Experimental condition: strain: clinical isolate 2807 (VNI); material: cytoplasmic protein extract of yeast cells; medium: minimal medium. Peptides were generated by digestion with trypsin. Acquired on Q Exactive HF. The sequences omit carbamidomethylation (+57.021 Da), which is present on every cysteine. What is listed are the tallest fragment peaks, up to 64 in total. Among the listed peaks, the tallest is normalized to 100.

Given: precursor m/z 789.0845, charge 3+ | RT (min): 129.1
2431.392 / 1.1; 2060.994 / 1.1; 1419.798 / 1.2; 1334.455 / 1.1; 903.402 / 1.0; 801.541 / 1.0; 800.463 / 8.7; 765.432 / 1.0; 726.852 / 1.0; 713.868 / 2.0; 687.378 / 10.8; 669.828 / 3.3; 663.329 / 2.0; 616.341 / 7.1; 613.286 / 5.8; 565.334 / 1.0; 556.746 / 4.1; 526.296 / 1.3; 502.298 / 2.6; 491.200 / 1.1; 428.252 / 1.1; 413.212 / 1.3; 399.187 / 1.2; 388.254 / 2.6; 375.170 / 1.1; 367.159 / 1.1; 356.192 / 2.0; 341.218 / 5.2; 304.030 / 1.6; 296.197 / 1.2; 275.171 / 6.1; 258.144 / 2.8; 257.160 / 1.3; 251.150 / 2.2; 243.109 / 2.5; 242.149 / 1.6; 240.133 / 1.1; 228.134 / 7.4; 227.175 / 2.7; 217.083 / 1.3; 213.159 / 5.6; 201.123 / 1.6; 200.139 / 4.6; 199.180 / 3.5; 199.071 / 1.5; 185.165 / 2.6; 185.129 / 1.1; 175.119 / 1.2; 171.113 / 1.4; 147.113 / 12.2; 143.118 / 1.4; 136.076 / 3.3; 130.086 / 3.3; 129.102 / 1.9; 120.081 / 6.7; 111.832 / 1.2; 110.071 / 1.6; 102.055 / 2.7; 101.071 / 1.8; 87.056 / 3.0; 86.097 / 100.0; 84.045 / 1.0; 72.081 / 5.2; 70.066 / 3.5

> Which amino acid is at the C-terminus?
Lysine, K.

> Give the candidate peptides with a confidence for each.
- HINTDSDSELLLNILANNLQK | very strong, 99%

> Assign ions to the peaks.
84.045	E-H2O immonium
86.097	L/I immonium
87.056	N immonium
101.071	Q immonium
102.055	E immonium
110.071	H immonium
129.102	y1-H2O
130.086	y1-NH3
147.113	y1
185.129	int. LA
199.071	int. TD-H2O
199.180	int. LL-CO
200.139	int. IN-CO
217.083	int. TD
227.175	int. LL
228.134	int. IN
242.149	int. LQ
251.150	b2
257.160	y2-H2O
258.144	y2-NH3
275.171	y2
341.218	int. LLN
356.192	int. NLQ
388.254	y3
413.212	int. LANN
491.200	b9-H2O++
502.298	y4
556.746	b10++
613.286	b11++
616.341	y5
669.828	b12++
687.378	y6
726.852	b13++
800.463	y7

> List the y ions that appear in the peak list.
y1, y2, y3, y4, y5, y6 and y7.

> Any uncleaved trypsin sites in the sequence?
No missed sites.

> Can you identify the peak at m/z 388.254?
At m/z 388.254: y3, corresponding to the last 3 residues (LQK), charge 1+.